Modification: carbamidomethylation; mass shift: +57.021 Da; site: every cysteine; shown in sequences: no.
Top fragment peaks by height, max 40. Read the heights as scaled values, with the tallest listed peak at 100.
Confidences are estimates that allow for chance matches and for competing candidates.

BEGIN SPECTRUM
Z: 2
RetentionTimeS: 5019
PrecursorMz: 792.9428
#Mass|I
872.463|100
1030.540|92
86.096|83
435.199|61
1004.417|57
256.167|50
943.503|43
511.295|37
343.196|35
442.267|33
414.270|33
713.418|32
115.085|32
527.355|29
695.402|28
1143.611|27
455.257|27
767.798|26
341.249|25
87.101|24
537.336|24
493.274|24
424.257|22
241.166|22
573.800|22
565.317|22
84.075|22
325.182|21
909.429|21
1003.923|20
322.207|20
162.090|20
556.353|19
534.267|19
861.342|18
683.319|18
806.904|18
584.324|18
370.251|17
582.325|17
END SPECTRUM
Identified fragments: imm. L/I at 86.096 | internal-GLTA at 343.196 | a5 at 414.270 | b5-18 at 424.257 | y3 at 435.199 | b5 at 442.267 | y4 at 534.267 | b6-18 at 537.336 | b8-18 at 695.402 | b8 at 713.418 | y7 at 872.463 | y8 at 943.503 | y9 at 1030.540 | y10 at 1143.611
Plausible peptides: {"VGLTALSAPQIVEMR": 0.90}
Mods: none; Calculated mass: 1583.8705 Da; Backbone bonds with an ion: 6 of 14; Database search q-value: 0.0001; Protein: ABC transporter permease (nosY, I3R8X4); Protein positions: 213-227; Observed mass: 1583.871 Da; Stretches of unproven order: V1-A5, P9-I11, E13-R15

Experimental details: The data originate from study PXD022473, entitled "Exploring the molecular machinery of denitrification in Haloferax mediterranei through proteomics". The material is from Haloferax mediterranei ATCC 33500. The sample: strain: R-4 (ATCC 33500); material: membrane fraction (detergent micelles); genotype: wild type; treatment: anaerobic with 50 mM nitrate (denitrifying); time: 6 days anaerobic incubation; medium: 20% salt water with 0.5% yeast extract; extract: Triton X-100 solubilised membrane proteins; method: reversed-phase peptide LC, positive ESI QTOF, Auto MS/MS. Digestion of the proteins employed trypsin. Dissociation method: CID.